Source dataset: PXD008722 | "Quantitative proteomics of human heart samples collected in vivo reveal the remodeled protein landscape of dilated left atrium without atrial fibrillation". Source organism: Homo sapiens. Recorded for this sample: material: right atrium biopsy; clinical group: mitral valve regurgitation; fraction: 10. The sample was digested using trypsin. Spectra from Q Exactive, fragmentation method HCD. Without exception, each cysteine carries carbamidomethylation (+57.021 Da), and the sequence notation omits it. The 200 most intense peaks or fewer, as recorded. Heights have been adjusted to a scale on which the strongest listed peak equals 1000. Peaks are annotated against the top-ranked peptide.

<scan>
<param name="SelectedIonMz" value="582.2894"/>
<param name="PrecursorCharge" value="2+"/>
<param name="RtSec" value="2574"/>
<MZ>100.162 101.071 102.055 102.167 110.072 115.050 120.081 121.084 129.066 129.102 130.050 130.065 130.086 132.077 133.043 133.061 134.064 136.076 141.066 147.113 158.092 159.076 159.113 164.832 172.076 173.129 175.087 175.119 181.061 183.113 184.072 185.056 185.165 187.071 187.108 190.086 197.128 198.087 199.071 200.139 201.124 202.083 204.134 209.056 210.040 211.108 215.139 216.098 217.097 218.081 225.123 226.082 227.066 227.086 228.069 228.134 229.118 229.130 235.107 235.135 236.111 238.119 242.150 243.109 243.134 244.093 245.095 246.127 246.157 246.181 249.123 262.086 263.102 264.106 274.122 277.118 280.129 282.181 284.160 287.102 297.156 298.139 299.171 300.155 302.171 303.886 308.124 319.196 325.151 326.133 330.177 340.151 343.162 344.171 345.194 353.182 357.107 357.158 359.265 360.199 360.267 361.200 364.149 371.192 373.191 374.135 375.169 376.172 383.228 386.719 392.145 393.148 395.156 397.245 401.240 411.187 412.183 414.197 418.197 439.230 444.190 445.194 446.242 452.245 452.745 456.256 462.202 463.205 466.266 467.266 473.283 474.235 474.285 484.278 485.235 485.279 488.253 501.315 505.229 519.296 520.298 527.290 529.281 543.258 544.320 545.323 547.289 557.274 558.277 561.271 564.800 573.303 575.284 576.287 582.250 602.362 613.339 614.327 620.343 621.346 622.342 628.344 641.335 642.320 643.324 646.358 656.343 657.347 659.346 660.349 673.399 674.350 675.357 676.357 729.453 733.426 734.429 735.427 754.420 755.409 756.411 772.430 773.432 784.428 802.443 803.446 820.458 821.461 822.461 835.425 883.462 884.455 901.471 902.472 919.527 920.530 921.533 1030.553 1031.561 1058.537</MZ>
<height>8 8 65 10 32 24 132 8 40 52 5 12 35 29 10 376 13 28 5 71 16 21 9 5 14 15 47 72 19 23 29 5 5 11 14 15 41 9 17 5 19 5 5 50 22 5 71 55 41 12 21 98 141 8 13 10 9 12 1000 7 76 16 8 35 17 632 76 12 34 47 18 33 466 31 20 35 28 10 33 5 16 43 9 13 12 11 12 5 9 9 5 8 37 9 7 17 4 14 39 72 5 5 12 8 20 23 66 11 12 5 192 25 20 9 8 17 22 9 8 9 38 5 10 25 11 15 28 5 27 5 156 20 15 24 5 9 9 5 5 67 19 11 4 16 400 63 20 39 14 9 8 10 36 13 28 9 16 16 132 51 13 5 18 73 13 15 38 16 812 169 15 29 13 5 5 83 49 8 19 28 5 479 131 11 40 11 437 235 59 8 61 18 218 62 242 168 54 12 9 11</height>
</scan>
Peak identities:
- 175.12: y_1 +R
- 246.16: y_2 +A
- 360.20: y_3 +N
- 473.28: y_4 +L
- 544.32: y_5 +A
- 659.35: y_6 +N[Deamidated]
- 330.18: y_6^2
- 772.43: y_7 +L
- 386.72: y_7^2
- 901.47: y_8 +E
- 263.10: b_2 +DF
- 392.15: b_3 +E
- 505.23: b_4 +L
- 158.09: y_1-NH3
- 229.13: y_2-NH3
- 456.26: y_4-NH3
- 527.29: y_5-NH3
- 642.32: y_6-NH3
- 755.41: y_7-NH3
- 883.46: y_8-H2O
- 884.46: y_8-NH3
- 374.14: b_3-H2O
- 235.11: a_2
- 364.15: a_3
- 159.08: internal-N[Deamidated]A-CO
- 187.07: internal-N[Deamidated]A
- 200.14: internal-LN-CO
- 201.12: internal-LN[Deamidated]-CO
- 215.14: internal-EL-CO
- 225.12: internal-EL-H2O
- 228.13: internal-LN
- 229.12: internal-LN[Deamidated]
- 243.13: internal-EL
- 249.12: internal-FE-CO
- 277.12: internal-FE
- 299.17: internal-ALN
- 300.16: internal-LN[Deamidated]A
- 414.20: internal-N[Deamidated]ALN
- 102.06: E immonium
- 120.08: F immonium
- 121.08: F immonium isotope
- 236.11: a_2 isotope
- 264.11: b_2 isotope
- 361.20: y_3 isotope
- 393.15: b_3 isotope
- 474.29: y_4 isotope
- 545.32: y_5 isotope
- 643.32: y_6-NH3 isotope
- 660.35: y_6 isotope
- 756.41: y_7-NH3 isotope
- 773.43: y_7 isotope
- 902.47: y_8 isotope
Likeliest peptide: DFELN[Deamidated]ALNAR
Reliability: confident, 99%
Modified residues: deamidation on N5
Formula: C50H78N14O18
Monoisotopic mass: 1162.5619 Da
Share of listed intensity explained: 50%
Source protein: Myosin-7 (MYH7, P12883)
Protein positions: 1084-1093
Species: Homo sapiens
Residues the ladder does not order: D1-F2